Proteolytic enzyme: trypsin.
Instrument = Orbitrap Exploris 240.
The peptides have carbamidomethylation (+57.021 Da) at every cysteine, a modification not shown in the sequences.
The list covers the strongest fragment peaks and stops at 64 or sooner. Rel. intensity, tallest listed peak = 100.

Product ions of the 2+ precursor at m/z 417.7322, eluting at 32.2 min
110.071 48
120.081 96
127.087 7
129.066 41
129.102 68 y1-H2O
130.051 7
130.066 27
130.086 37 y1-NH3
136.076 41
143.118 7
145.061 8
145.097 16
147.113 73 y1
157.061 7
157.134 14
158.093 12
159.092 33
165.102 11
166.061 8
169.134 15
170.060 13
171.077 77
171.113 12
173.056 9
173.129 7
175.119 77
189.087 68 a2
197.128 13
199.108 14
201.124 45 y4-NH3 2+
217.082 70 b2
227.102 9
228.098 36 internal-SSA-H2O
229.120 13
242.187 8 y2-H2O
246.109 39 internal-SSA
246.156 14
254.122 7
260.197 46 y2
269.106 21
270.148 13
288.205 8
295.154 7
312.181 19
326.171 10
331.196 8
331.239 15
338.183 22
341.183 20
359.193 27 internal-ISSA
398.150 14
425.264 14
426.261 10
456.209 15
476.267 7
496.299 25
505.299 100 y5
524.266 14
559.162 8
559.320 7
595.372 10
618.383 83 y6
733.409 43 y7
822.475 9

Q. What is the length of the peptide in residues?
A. It has 8 residues.

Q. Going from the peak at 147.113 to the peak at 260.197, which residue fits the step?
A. The match is leucine or isoleucine (L/I): gap 113.084, residue mass 113.084.

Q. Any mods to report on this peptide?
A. Nope.

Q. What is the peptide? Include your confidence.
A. TDISSALK [0.99]